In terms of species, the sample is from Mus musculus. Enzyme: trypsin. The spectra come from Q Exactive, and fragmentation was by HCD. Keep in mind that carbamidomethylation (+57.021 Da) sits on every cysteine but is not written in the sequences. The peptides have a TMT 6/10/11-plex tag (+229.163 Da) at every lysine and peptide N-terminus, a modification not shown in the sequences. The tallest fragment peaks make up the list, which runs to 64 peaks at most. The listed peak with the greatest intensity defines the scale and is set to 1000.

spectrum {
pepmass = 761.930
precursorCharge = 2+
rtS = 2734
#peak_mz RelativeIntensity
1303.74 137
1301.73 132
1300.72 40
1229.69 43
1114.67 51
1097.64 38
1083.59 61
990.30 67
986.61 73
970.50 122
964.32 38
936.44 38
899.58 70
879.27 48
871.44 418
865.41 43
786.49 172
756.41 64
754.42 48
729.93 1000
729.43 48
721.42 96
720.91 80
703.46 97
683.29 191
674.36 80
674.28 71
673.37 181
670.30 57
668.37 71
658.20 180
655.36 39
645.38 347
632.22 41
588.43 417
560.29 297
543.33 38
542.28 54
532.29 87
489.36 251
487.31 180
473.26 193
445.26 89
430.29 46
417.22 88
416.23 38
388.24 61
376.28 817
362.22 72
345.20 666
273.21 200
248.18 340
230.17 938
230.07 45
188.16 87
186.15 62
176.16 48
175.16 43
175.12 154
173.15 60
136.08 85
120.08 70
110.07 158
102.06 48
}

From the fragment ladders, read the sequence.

Neutral precursor mass: 1521.845 Da, from m/z 761.930 at charge 2+.

The y series is read from the C-terminus and starts from water plus a proton (19.018):
y1 376.28: +357.26 = K(+229.16)
y2 489.36: +113.08 = L/I
y3 588.43: +99.07 = V
y4 703.46: +115.03 = D
The last y ion falls 819.39 short of MH+, which corresponds to a stretch of undetermined residues

b ladder as read from the N-terminus, with a proton (1.007) as the base:
b1 345.20: +344.19 = D with the terminal +229.16
b2 473.26: +128.06 = Q
b3 560.29: +87.03 = S
b4 673.37: +113.08 = L/I

Joining the ladders at b 673.37 and y 703.46: 147.03 = M(+15.99)

Match: DQSIM(ox)DVLK, calculated mass 1521.848 Da. Caveat: nothing in these steps tells L from I.

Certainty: 99%
Explained peaks:
m/z 376.28: y1 +K
m/z 489.36: y2 +L
m/z 588.43: y3 +V
m/z 703.46: y4 +D
m/z 345.20: b1 +D
m/z 473.26: b2 +Q
m/z 560.29: b3 +S
m/z 673.37: b4 +I
m/z 786.49: y5-CH4SO
m/z 899.58: y6-CH4SO
m/z 986.61: y7-CH4SO
m/z 1114.67: y8-CH4SO
m/z 542.28: b3-H2O
m/z 655.36: b4-H2O
m/z 756.41: b5-CH4SO
m/z 871.44: b6-CH4SO
m/z 970.50: b7-CH4SO
m/z 1083.59: b8-CH4SO
m/z 445.26: a2
m/z 532.29: a3
m/z 645.38: a4
m/z 729.93: precursor-CH4SO 2+
m/z 230.17: intact tag